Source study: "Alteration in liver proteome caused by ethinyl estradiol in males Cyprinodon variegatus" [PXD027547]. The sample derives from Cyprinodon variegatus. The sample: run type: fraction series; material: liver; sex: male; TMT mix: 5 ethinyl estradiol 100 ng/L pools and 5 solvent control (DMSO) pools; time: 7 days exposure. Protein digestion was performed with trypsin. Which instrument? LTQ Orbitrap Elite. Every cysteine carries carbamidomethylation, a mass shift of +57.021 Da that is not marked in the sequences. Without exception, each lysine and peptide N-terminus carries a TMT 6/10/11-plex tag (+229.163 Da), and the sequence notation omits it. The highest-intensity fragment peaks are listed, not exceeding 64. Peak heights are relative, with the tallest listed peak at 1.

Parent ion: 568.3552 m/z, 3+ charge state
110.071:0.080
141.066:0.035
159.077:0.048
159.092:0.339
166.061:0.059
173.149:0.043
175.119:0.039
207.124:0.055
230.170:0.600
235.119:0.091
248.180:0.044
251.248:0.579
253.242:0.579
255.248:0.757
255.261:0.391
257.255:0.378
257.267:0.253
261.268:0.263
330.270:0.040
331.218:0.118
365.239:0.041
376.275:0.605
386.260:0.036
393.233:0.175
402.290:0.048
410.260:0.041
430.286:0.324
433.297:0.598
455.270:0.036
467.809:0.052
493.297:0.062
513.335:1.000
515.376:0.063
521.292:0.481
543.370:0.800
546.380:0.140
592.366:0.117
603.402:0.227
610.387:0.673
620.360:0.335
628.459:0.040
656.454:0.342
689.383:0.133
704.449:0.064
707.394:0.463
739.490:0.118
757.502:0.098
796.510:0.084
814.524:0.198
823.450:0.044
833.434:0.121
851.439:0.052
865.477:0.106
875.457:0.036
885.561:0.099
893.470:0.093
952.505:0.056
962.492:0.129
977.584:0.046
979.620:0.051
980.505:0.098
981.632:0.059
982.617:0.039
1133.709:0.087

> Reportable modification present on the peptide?
None to report.

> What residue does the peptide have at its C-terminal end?
Lysine, i.e. K.

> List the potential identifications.
TVLITGANTGIGK
Conf.: very likely
Also possible: TVIITGANTGIGK (long shot)
The I/L forms fit the peaks equally well.

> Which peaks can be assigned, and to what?
230.170 -> intact tag, 331.218 -> b1+, 376.275 -> y1+, 402.290 -> a2+, 430.286 -> b2+, 433.297 -> y2+, 515.376 -> a3+, 543.370 -> b3+, 546.380 -> y3+, 603.402 -> y4+, 628.459 -> a4+, 656.454 -> b4+, 704.449 -> y5+, 739.490 -> b5-H2O+, 757.502 -> b5+, 796.510 -> b6-H2O+, 814.524 -> b6+, 885.561 -> b7+
Likely interfering peptide: YQVSWSLPHK (3+), giving 513.335 -> y2+, 521.292 -> b2+, 610.387 -> y3+, 620.360 -> b3+, 707.394 -> b4+, 893.470 -> b5+, 980.505 -> b6+